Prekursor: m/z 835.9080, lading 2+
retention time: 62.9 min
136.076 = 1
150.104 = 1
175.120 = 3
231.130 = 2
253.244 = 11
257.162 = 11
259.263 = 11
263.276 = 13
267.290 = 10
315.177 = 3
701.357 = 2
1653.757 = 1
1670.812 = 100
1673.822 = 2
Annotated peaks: 1670.812 -> p, 257.162 -> y2-NH3, 175.120 -> y1, 701.357 -> y6, 136.076 -> imm(Y)
Putative IDs:
1) [TMTpro]-QYVC[Carbamidomethyl]DNSPEVR (prob. 0.60)

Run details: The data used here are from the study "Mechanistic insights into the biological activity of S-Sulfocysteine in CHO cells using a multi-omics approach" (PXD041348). The analysed material came from Cricetulus griseus. The sample: run type: fraction series; strain: CHO-K1 GS; material: cells; extract: tryptic peptides, high pH reversed-phase fraction; fraction: fraction 1. The proteins were cleaved with trypsin. Recorded on timsTOF Pro.